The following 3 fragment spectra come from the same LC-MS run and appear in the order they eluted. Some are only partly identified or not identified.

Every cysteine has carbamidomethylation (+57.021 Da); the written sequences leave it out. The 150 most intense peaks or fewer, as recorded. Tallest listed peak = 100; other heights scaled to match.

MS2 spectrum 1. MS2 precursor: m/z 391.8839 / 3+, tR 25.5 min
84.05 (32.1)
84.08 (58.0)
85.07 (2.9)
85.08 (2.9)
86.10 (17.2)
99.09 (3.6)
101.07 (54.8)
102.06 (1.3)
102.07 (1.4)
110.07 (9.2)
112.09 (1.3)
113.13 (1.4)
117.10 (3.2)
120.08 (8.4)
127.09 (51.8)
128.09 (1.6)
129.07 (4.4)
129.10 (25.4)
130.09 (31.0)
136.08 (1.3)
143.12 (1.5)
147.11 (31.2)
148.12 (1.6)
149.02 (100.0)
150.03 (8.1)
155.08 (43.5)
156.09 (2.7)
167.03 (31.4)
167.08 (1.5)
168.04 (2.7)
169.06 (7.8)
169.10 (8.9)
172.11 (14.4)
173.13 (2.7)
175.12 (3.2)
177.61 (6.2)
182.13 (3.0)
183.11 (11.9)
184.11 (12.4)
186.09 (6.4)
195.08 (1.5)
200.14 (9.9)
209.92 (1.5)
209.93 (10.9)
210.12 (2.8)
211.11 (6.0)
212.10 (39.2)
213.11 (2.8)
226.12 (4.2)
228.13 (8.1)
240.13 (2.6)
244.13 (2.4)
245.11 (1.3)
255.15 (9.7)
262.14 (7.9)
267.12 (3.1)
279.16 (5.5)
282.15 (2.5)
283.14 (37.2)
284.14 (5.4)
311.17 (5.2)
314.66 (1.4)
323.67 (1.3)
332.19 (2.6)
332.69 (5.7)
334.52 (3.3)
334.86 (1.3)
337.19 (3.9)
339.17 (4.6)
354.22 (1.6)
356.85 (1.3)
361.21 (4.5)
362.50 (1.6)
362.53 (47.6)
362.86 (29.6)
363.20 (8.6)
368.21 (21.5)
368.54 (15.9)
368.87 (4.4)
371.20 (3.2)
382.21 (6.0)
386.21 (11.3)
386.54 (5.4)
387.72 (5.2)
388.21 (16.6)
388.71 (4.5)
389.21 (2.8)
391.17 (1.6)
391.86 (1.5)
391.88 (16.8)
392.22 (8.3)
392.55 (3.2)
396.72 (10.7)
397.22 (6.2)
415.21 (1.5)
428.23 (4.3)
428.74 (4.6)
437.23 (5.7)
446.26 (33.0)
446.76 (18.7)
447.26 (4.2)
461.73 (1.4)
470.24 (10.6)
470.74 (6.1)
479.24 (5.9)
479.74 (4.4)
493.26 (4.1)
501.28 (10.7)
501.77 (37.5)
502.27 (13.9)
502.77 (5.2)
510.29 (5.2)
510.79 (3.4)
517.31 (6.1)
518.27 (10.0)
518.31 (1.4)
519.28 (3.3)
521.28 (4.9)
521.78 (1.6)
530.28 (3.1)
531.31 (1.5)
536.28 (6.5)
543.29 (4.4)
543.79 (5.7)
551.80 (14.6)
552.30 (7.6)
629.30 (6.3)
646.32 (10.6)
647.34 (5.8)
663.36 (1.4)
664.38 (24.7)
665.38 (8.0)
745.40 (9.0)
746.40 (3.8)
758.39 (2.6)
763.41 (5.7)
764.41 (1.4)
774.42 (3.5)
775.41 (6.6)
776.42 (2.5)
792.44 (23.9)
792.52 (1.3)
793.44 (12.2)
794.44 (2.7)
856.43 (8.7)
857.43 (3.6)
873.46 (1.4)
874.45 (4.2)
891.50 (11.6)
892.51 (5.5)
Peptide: [+26.0157]-AGQVQFRVDK (55%) / something unlisted (45%)
Neutral mass: 1172.630 Da
Assignments:
Imm-Q-NH3	84.05
Imm-K-NH3	84.08
Imm-K-NH3 iso1	85.08
Imm-Q	101.07
Imm-Q iso1	102.07
Imm-R-NH3	112.09
Imm-F	120.08
a2+	127.09
a2+ iso1	128.09
y1-H2O+	129.10
y1-NH3+	130.09
y1+	147.11
y1+ iso1	148.12
b2+	155.08
b2+ iso1	156.09
y2-H2O+	244.13
y2-NH3+	245.11
a3+	255.15
y2+	262.14
b3+	283.14
b3+ iso1	284.14
y5++	332.69
a4+	354.22
y3+	361.21
RVD internal	371.20
b4+	382.21
precursor-NH3+++	386.21
precursor-NH3+++ iso1	386.54
y6-H2O++	387.72
y6-NH3++	388.21
y6-NH3++ iso1	388.71
y6-NH3++ iso2	389.21
precursor+++	391.88
precursor+++ iso1	392.22
precursor+++ iso2	392.55
y6++	396.72
y6++ iso1	397.22
y7++	446.26
y7++ iso1	446.76
y7++ iso2	447.26
y8-H2O++	501.28
y8-NH3++	501.77
y8-NH3++ iso1	502.27
y8-NH3++ iso2	502.77
y8++	510.29
y8++ iso1	510.79
y4+	517.31
FRVD internal	518.27
y4+ iso1	518.31
FRVD internal iso1	519.28
y9-NH3++	530.28
VQFR internal	531.31
y5+	664.38
y5+ iso1	665.38
y6-H2O+	774.42
y6-NH3+	775.41
y6-NH3+ iso1	776.42
y6+	792.44
y6+ iso1	793.44
y6+ iso2	794.44
y7+	891.50
y7+ iso1	892.51

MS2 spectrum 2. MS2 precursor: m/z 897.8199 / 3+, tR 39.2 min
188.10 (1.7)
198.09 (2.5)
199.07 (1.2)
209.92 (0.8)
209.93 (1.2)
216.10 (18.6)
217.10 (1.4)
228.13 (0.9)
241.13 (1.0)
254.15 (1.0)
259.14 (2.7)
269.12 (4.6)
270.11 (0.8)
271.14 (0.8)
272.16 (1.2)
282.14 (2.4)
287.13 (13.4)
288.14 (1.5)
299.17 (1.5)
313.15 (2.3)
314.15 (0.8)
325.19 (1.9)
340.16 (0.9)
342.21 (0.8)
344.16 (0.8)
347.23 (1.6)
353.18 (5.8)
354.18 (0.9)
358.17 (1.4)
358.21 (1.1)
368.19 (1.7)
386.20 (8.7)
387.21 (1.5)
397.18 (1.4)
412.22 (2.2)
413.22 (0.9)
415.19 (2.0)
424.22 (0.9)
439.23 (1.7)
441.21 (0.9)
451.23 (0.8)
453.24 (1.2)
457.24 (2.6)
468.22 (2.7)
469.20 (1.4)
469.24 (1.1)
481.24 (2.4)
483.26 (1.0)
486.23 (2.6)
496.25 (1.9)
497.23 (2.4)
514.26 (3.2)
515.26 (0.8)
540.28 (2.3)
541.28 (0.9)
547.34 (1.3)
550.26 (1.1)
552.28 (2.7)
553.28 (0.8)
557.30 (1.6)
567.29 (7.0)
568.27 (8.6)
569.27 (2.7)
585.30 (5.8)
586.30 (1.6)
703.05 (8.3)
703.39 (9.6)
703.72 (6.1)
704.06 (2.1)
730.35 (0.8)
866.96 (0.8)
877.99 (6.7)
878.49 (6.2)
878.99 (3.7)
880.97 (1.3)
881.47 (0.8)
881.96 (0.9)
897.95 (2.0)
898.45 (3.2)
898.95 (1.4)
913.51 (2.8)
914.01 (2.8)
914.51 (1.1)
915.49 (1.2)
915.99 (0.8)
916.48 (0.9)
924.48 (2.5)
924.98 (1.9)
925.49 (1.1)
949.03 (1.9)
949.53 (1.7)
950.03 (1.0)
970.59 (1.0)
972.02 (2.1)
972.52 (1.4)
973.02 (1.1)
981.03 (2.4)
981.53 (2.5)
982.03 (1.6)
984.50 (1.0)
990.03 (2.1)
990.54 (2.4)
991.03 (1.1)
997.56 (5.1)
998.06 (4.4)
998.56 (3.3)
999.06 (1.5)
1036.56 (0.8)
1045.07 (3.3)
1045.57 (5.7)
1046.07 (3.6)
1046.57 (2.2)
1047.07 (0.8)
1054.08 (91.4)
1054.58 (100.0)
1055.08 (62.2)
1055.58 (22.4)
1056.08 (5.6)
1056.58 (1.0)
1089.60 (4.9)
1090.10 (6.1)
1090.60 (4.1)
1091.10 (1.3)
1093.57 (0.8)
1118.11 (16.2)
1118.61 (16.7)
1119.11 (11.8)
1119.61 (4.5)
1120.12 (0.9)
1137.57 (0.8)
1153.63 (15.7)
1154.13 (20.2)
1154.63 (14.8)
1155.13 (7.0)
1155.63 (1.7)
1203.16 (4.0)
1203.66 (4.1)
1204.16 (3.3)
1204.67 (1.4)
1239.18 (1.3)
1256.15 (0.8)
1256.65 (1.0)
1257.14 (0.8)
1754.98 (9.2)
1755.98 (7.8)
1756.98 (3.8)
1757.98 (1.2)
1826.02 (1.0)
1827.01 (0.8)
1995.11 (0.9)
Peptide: NTAVAGAP[+15.9949]PAAPTGSGAASRPNVLSLSIK (40%) / something unlisted (60%)
Neutral mass: 2690.438 Da
Assignments:
a2+	188.10
b2-H2O+	198.09
b2-NH3+	199.07
b2+	216.10
b2+ iso1	217.10
VAG internal	228.13
TAV-H2O internal	254.15
a3+	259.14
b3-H2O+	269.12
b3-NH3+	270.11
TAV internal	272.16
AP[+15.9949]P internal	282.14
b3+	287.13
b3+ iso1	288.14
AVAG internal	299.17
AGAP[+15.9949] internal	313.15
y3+	347.23
AP[+15.9949]PA internal	353.18
AP[+15.9949]PA internal iso1	354.18
a4+	358.21
b4-H2O+	368.19
b4+	386.20
b4+ iso1	387.21
b5-H2O+	439.23
b5+	457.24
b6-H2O+	496.25
b6-NH3+	497.23
b6+	514.26
b6+ iso1	515.26
y5+	547.34
a7+	557.30
b7-H2O+	567.29
b7-NH3+	568.27
b7-NH3+ iso1	569.27
b7+	585.30
b7+ iso1	586.30
y18++	877.99
y18++ iso1	878.49
y18++ iso2	878.99
y19++	913.51
y19++ iso1	914.01
y19++ iso2	914.51
y20++	949.03
y20++ iso1	949.53
y20++ iso2	950.03
y9+	970.59
y21++	997.56
y21++ iso1	998.06
y21++ iso2	998.56
y21++ iso3	999.06
y22-H2O++	1045.07
y22-NH3++	1045.57
y22-NH3++ iso1	1046.07
y22-NH3++ iso2	1046.57
y22-NH3++ iso3	1047.07
y22++	1054.08
y22++ iso1	1054.58
y22++ iso2	1055.08
y22++ iso3	1055.58
y23++	1089.60
y23++ iso1	1090.10
y23++ iso2	1090.60
y23++ iso3	1091.10
y24++	1118.11
y24++ iso1	1118.61
y24++ iso2	1119.11
y24++ iso3	1119.61
y25++	1153.63
y25++ iso1	1154.13
y25++ iso2	1154.63
y25++ iso3	1155.13
y26++	1203.16
y26++ iso1	1203.66
y26++ iso2	1204.16
y26++ iso3	1204.67
y18+	1754.98
y18+ iso1	1755.98
y18+ iso2	1756.98
y18+ iso3	1757.98
y19+	1826.02

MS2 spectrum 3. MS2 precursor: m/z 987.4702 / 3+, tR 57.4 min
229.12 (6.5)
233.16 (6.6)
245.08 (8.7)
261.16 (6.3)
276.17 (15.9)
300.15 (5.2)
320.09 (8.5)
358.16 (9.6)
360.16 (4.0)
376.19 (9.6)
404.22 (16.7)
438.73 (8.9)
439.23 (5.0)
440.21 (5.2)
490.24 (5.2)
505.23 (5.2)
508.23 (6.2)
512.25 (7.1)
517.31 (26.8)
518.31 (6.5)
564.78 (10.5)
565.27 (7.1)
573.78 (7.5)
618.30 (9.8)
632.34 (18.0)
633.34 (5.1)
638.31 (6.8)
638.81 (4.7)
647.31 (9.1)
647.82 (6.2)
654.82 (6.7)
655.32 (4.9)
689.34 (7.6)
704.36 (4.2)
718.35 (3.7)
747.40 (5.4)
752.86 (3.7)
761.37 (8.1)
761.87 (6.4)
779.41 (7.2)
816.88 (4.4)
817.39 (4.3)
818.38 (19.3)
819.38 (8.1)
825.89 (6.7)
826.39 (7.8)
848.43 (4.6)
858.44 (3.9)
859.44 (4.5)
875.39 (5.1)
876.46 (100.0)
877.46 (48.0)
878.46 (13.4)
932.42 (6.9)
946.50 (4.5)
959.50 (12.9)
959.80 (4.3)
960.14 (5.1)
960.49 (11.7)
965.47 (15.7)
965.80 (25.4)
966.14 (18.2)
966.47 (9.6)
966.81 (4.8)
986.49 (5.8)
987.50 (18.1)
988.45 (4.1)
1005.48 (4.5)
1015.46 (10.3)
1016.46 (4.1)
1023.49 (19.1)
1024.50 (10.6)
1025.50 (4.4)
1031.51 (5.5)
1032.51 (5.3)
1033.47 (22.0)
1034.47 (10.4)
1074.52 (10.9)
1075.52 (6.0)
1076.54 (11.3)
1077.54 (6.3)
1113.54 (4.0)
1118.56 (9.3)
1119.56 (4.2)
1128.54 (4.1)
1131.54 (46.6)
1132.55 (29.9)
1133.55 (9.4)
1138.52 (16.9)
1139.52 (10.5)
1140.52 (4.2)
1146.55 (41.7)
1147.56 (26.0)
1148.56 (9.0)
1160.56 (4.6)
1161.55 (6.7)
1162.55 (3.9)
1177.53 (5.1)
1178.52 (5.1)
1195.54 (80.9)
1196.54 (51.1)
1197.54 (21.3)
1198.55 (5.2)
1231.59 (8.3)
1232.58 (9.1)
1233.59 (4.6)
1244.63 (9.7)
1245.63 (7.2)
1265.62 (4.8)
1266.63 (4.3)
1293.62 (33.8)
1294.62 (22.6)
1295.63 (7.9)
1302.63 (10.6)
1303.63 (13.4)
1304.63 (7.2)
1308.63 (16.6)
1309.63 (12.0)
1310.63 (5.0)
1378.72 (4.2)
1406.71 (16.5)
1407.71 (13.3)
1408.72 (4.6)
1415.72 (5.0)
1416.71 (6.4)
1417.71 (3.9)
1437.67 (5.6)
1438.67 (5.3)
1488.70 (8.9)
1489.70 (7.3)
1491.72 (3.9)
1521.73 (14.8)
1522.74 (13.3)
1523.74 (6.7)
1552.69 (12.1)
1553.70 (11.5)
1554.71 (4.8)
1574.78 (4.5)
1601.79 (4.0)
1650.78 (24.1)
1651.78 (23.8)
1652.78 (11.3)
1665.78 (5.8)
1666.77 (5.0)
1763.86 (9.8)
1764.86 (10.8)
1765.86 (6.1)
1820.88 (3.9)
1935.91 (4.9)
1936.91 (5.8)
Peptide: GRFEQAEGGTLFLDEIGDM[+15.9949]PFDLQTR selected as M+2 (99%)
Mods: oxidation on M19
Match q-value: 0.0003
Neutral mass: 2959.389 Da (M+2 peak)
Assignments:
LD internal	229.12
LF-CO internal	233.16
DE internal	245.08
LF internal	261.16
y2+	276.17
EIG internal	300.15
GDM[+15.9949] internal	320.09
LDE internal	358.16
PFD internal	360.16
FLD internal	376.19
y3+	404.22
y7++	438.73
y7++ iso1	439.23
b4+	490.24
FLDE internal	505.23
b10-H2O++	508.23
y8++	512.25
y4+	517.31
y4+ iso1	518.31
b11-H2O++	564.78
b11-H2O++ iso1	565.27
b11++	573.78
b5+	618.30
y5+	632.34
y5+ iso1	633.34
b12-H2O++	638.31
b12-H2O++ iso1	638.81
b12++	647.31
b12++ iso1	647.82
y11++	654.82
y11++ iso1	655.32
b6+	689.34
b14-NH3++	752.86
b14++	761.37
b14++ iso1	761.87
y6+	779.41
b15-H2O++	816.88
b15-H2O++ iso1	817.39
b7+	818.38
b7+ iso1	819.38
b15++	825.89
b15++ iso1	826.39
y7-H2O+	858.44
y7-NH3+	859.44
y7+	876.46
y7+ iso1	877.46
y7+ iso2	878.46
b9+	932.42
y8-CH4SO+	959.50
precursor-CH4SO+++	965.47
precursor-CH4SO+++ iso1	965.80
precursor-CH4SO+++ iso2	966.14
precursor-CH4SO+++ iso3	966.47
y8-H2O+	1005.48
b10-H2O+	1015.46
b10-H2O+ iso1	1016.46
y8+	1023.49
y8+ iso1	1024.50
y8+ iso2	1025.50
b10+	1033.47
b10+ iso1	1034.47
y9-CH4SO+	1074.52
y9-CH4SO+ iso1	1075.52
y9-CH4SO+ iso2	1076.54
y9-CH4SO+ iso3	1077.54
a11+	1118.56
a11+ iso1	1119.56
b11-H2O+	1128.54
y10-CH4SO+	1131.54
y10-CH4SO+ iso1	1132.55
y10-CH4SO+ iso2	1133.55
y9+	1138.52
y9+ iso1	1139.52
y9+ iso2	1140.52
b11+	1146.55
b11+ iso1	1147.56
b11+ iso2	1148.56
y10-H2O+	1177.53
y10-H2O+ iso1	1178.52
y10+	1195.54
y10+ iso1	1196.54
y10+ iso2	1197.54
y10+ iso3	1198.55
y11-CH4SO+	1244.63
y11-CH4SO+ iso1	1245.63
a12+	1265.62
a12+ iso1	1266.63
b12+	1293.62
b12+ iso1	1294.62
b12+ iso2	1295.63
y11+	1308.63
y11+ iso1	1309.63
y11+ iso2	1310.63
a13+	1378.72
b13+	1406.71
b13+ iso1	1407.71
b13+ iso2	1408.72
y12+	1437.67
y12+ iso1	1438.67
y13-CH4SO+	1488.70
y13-CH4SO+ iso1	1489.70
b14+	1521.73
b14+ iso1	1522.74
b14+ iso2	1523.74
y13+	1552.69
y13+ iso1	1553.70
y13+ iso2	1554.71
y14-CH4SO+	1601.79
b15+	1650.78
b15+ iso1	1651.78
b15+ iso2	1652.78
y14+	1665.78
y14+ iso1	1666.77
b16+	1763.86
b16+ iso1	1764.86
b16+ iso2	1765.86
b17+	1820.88
b18+	1935.91
b18+ iso1	1936.91

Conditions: The sample was sourced from Cupriavidus necator H16. Sample details: strain: H16 (DSM 428); genome: GCA_000009285.2; material: whole cells; setting: chemostat steady state; medium: minimal medium, ammonium limitation (fructose carbon source); dilution rate: 0.20 per hour. enzyme=trypsin. Spectra were acquired by HCD fragmentation; the instrument was Q Exactive HF.